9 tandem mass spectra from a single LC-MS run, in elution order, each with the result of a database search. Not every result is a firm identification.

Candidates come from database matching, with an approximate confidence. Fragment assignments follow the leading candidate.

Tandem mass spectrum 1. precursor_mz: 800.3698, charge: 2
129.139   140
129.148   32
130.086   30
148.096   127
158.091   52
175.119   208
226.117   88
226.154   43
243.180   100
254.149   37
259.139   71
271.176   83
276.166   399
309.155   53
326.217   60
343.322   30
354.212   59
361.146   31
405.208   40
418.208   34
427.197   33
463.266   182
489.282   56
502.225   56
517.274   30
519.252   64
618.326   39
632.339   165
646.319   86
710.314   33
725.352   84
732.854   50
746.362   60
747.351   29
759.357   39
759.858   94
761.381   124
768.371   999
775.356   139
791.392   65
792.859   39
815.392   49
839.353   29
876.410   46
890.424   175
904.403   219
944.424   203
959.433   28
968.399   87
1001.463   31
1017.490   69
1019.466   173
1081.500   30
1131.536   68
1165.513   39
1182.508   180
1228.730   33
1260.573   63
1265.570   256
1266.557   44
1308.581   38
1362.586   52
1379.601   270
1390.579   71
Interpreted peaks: 175.119: y1+ +R; 276.166: y2+ +T; 405.208: y3+ +E; 519.252: y4+ +N; 632.339: y5+ +I; 761.381: y6+ +E; 890.424: y7+ +E; 1019.466: y8+ +E; 1182.508: y9+ +Y; 271.176: b2+ +K(+28.03)N; 418.208: b3+ +M(+15.99); 710.314: b5+ +YE; 839.353: b6+ +E; 968.399: b7+ +E; 1081.500: b8+ +I; 158.091: y1-NH3+; 259.139: y2-NH3+; 502.225: y4-NH3+; 1001.463: y8-H2O+; 1165.513: y9-NH3+; 1265.570: y10-CH4SO+; 1379.601: y11-CH4SO+; 254.149: b2-NH3+; 354.212: b3-CH4SO+; 517.274: b4-CH4SO+; 646.319: b5-CH4SO+; 904.403: b7-CH4SO+; 1017.490: b8-CH4SO+; 1131.536: b9-CH4SO+; 1260.573: b10-CH4SO+; 129.139: a1+; 243.180: a2+; 768.371: p-CH4SO++
Best hit: K(+28.03)NM(+15.99)YEEEINETR
Match probability: 0.55
Competing matches: (+28.03)-KNM(+15.99)YEEEINETR (0.30)
Same sequence; the site is what is uncertain.
Protein match: Lamin-B1 (Lmnb1, P14733)

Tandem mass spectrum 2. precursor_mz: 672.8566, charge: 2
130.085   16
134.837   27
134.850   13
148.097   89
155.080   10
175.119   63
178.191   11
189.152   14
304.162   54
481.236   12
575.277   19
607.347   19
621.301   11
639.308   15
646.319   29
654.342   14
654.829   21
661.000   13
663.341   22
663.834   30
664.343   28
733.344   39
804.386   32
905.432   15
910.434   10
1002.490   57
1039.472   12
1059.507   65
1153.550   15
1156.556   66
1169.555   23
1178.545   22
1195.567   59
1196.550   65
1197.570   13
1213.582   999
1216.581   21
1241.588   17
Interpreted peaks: 175.119: y1+ +R; 304.162: y2+ +E; 575.277: y5+ +AAE; 646.319: y6+ +A; 733.344: y7+ +S; 804.386: y8+ +A; 905.432: y9+ +T; 1002.490: y10+ +P; 1059.507: y11+ +G; 1156.556: y12+ +P; 1213.582: y13+ +G; 189.152: b2+ +(+32.06)-VG; 1195.567: y13-H2O+; 1196.550: y13-NH3+; 664.343: p-NH3++; 155.080: internal-GP
Best hit: (+32.06)-VGPGPTASAAAEER
Match probability: 0.90
Competing matches: none
Bonds covered: 11 of 13
Protein match: Cytoskeleton-associated protein 2-like (Ckap2l, Q7TS74)
Residues the ladder does not order: A10-E12

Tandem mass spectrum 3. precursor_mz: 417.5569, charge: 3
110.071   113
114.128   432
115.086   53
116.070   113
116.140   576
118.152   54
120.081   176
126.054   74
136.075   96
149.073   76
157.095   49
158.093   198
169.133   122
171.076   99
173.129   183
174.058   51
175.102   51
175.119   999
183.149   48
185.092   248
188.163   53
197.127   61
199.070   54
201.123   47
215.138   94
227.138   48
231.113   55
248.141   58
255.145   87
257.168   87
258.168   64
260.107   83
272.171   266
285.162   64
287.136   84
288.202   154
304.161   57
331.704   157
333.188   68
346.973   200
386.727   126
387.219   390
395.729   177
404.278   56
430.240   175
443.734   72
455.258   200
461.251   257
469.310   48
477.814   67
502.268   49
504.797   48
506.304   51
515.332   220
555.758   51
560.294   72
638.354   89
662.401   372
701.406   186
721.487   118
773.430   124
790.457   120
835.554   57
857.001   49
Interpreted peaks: 175.119: y1+ +R; 272.171: y2+ +P; 515.332: y4+ +SK(+28.03); 258.168: y4++; 662.401: y5+ +F; 331.704: y5++; 790.457: y6+ +Q; 395.729: y6++; 461.251: y7++ +M; 158.093: y1-NH3+; 255.145: y2-NH3+; 773.430: y6-NH3+; 386.727: y6-H2O++; 387.219: y6-NH3++; 199.070: b2-H2O+; 173.129: internal-SL-CO; 201.123: internal-SL; 260.107: internal-MQ; 120.081: imm F
Best hit: ESLMQFSK(+28.03)PR
Match probability: 0.90
Competing matches: none
Bonds covered: 6 of 9
Protein match: Regulator of nonsense transcripts 1 (Upf1, Q9EPU0)
Residues the ladder does not order: E1-L3, S7-K8

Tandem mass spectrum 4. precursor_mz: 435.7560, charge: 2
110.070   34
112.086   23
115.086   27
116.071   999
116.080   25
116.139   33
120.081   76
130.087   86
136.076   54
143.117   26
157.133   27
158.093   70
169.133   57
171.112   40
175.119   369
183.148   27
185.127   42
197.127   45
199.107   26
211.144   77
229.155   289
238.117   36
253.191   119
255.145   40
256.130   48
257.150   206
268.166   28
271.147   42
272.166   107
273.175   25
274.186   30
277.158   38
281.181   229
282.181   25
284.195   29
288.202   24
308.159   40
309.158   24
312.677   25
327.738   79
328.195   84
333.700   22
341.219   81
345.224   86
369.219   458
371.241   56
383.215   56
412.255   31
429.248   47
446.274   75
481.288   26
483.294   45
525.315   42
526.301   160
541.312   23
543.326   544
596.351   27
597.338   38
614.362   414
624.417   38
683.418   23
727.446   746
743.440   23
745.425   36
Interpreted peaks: 175.119: y1+ +R; 288.202: y2+ +I; 345.224: y3+ +G; 446.274: y4+ +T; 543.326: y5+ +P; 272.166: y5++; 614.362: y6+ +A; 727.446: y7+ +L; 257.150: b2+ +(+28.03)-DL; 158.093: y1-NH3+; 328.195: y3-NH3+; 429.248: y4-NH3+; 525.315: y5-H2O+; 526.301: y5-NH3+; 596.351: y6-H2O+; 597.338: y6-NH3+; 116.071: a1+; 229.155: a2+; 143.117: internal-GI-CO; 157.133: internal-LA-CO; 171.112: internal-GI; 185.127: internal-LA; 199.107: internal-PT; 238.117: internal-PTG-H2O; 256.130: internal-PTG; 282.181: internal-LAP; 112.086: imm R-NH3
Best hit: (+28.03)-DLAPTGIR
Match probability: 0.90
Competing matches: none
Bonds covered: 7 of 7
Protein match: 3-hydroxyacyl-CoA dehydrogenase type-2 (Hsd17b10, O08756)
Residues the ladder does not order: none

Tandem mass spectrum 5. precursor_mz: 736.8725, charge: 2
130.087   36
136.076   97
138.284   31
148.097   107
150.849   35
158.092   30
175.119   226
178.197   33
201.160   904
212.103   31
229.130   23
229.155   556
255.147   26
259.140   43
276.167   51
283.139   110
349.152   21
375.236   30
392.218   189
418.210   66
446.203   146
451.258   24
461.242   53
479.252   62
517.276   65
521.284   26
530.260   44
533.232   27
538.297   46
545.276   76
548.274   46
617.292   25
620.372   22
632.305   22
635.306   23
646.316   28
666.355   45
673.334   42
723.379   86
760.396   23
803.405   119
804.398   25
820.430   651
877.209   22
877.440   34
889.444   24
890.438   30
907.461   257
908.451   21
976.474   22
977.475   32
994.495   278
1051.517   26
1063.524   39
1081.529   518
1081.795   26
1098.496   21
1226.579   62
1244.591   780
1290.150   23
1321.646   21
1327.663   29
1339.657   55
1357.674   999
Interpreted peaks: 175.119: y1+ +R; 276.167: y2+ +T; 375.236: y3+ +V; 538.297: y4+ +Y; 666.355: y6+ +GA; 723.379: y7+ +G; 820.430: y8+ +P; 907.461: y9+ +S; 994.495: y10+ +S; 1081.529: y11+ +S; 1244.591: y12+ +Y; 1357.674: y13+ +L; 229.155: b2+ +(+28.03)-SL; 392.218: b3+ +Y; 479.252: b4+ +S; 158.092: y1-NH3+; 259.140: y2-NH3+; 803.405: y8-NH3+; 890.438: y9-NH3+; 977.475: y10-NH3+; 1063.524: y11-H2O+; 1226.579: y12-H2O+; 1339.657: y13-H2O+; 461.242: b4-H2O+; 548.274: b5-H2O+; 635.306: b6-H2O+; 201.160: a2+; 451.258: a4+; 212.103: internal-PGG; 283.139: internal-PGGA; 349.152: internal-GGAY; 446.203: internal-PGGAY; 545.276: internal-PGGAYV; 136.076: imm Y
Best hit: (+28.03)-SLYSSSPGGAYVTR
Match probability: 0.90
Competing matches: none
Bonds covered: 12 of 13
Protein match: Vimentin (Vim, P20152)
Residues the ladder does not order: G9-A10

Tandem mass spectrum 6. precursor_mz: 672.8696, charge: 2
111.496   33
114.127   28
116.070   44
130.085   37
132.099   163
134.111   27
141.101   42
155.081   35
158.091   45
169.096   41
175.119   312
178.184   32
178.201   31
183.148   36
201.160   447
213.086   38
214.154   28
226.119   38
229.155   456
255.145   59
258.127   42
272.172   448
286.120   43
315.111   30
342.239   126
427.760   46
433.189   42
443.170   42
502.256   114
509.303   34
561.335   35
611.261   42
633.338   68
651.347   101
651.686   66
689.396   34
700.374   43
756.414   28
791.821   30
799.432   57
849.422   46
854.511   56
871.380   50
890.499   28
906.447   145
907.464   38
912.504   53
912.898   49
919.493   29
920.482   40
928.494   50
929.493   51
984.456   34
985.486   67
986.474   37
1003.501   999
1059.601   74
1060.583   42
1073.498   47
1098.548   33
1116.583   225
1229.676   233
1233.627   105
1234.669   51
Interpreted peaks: 175.119: y1+ +R; 561.335: y5+; 689.396: y6+ +Q; 849.422: y7+ +C(+57.02); 906.447: y8+ +G; 1003.501: y9+ +P; 502.256: y9++; 1116.583: y10+ +L; 1229.676: y11+ +L; 116.070: b1+ +(+28.03)-S; 229.155: b2+ +L; 342.239: b3+ +L; 158.091: y1-NH3+; 985.486: y9-H2O+; 986.474: y9-NH3+; 201.160: a2+; 155.081: internal-PG; 315.111: internal-PGC(+57.02); 443.170: internal-PGC(+57.02)Q
Best hit: (+28.03)-SLLPGC(+57.02)QSVISR
Match probability: 0.90
Competing matches: none
Bonds covered: 8 of 11
Protein match: Persulfide dioxygenase ETHE1, mitochondrial (Ethe1, Q9DCM0)
Residues the ladder does not order: S8-S11

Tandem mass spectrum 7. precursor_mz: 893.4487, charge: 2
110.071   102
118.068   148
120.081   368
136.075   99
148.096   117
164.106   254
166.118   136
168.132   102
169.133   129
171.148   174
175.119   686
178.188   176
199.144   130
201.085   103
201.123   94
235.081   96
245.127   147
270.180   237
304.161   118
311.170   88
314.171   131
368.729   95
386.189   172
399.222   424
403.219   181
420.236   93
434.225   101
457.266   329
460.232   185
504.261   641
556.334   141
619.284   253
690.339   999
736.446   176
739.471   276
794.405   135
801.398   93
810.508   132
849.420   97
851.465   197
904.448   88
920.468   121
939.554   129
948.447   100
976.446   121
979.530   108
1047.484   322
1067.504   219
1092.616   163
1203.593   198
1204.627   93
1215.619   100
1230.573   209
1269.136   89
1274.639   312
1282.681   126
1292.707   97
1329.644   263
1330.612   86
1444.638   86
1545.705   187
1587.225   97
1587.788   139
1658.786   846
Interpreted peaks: 175.119: y1+ +R; 304.161: y2+ +E; 690.339: y6+; 904.448: y8+ +VD; 1067.504: y9+ +Y; 1230.573: y10+ +Y; 1329.644: y11+ +V; 1444.638: y12+ +D; 1545.705: y13+ +T; 1658.786: y14+ +I; 457.266: b4+; 556.334: b5+ +V; 136.075: imm Y
Best hit: (+28.03)-VITDVYYVDGTEVER
Match probability: 0.90
Competing matches: none
Bonds covered: 10 of 14
Residues the ladder does not order: V8-D9, G10-V13

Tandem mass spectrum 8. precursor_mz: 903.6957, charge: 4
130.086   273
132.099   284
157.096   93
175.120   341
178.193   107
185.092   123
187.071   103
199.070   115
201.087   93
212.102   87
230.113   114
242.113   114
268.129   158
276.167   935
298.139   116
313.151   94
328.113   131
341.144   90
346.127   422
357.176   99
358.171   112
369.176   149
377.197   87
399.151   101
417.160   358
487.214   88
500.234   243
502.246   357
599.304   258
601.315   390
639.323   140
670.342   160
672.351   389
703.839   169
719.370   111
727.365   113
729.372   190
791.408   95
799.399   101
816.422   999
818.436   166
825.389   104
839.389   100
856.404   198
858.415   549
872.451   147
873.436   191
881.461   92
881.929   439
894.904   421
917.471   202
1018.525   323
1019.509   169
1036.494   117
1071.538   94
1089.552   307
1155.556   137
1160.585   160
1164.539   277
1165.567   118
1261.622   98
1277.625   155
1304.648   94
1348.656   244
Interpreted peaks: 175.120: y1+ +R; 276.167: y2+ +T; 719.370: y7+; 816.422: y8+ +P; 917.471: y9+ +T; 1018.525: y10+ +T; 1089.552: y11+ +A; 1160.585: y12+ +A; 1261.622: y13+ +T; 1348.656: y14+ +S; 799.399: y8-NH3+; 1071.538: y11-H2O+; 212.102: internal-GTA-H2O; 230.113: internal-GTA; 242.113: internal-PGS; 313.151: internal-PGSA; 357.176: internal-VAGE
Best hit: (+32.06)-EINDVAGEIDSVTSSGTAPSTTVSTAATTPGSAIDTR
Match probability: 0.40
Competing matches: none

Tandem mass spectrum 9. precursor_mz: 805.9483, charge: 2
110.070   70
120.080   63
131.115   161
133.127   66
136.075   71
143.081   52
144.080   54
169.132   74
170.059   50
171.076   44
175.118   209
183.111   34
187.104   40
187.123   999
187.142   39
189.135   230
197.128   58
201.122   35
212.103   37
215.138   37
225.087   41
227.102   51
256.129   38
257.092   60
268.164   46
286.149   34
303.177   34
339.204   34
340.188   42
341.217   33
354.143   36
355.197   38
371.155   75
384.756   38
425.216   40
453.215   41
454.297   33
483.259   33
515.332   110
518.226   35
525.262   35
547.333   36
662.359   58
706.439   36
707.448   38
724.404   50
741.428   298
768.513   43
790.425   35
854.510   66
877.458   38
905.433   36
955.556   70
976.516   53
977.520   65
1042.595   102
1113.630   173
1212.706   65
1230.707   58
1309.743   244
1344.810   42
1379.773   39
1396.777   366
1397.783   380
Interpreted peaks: 175.118: y1+ +R; 303.177: y2+ +Q; 515.332: y4+ +LV; 741.428: y6+ +PE; 854.510: y7+ +L; 955.556: y8+ +T; 1042.595: y9+ +S; 1113.630: y10+ +A; 1212.706: y11+ +V; 1309.743: y12+ +P; 1396.777: y13+ +S; 286.149: y2-NH3+; 724.404: y6-NH3+; 1379.773: y13-NH3+; 187.123: a1+; 169.132: internal-PV-CO; 197.128: internal-PV; 215.138: internal-TL; 227.102: internal-PE; 268.164: internal-PVA; 340.188: internal-LPE; 341.217: internal-LVQ; 355.197: internal-SPVA; 1397.783: y13+ 13C
Best hit: (+28.03)-WSPVASTLPELVQR
Match probability: 0.90
Competing matches: none
Bonds covered: 11 of 13
Protein match: Dynactin subunit 2 (Dctn2, Q99KJ8)
Residues the ladder does not order: P9-E10, L11-V12

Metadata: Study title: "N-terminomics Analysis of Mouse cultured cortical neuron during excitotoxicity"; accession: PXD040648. The sample is from Mus musculus. RIPA lysates, acetone precipitation, reduction/alkylation, light/heavy formaldehyde dimethylation, 1:1 mixing, trypsin digestion, polyglycerol-aldehyde negative selection of N-terminal peptides (TAILS), SDB-RPS desalting, fractionation, LC-MS/MS on LTQ-Orbitrap. Sample details: strain: C57BL/6; material: primary cortical neurons (embryonic, 7 days in vitro); medium: neurobasal medium with B27; extract: N-terminal peptide enrichment (TAILS); fraction: fraction 1. The protease here was trypsin. Spectra were acquired by HCD fragmentation; the instrument was LTQ Orbitrap.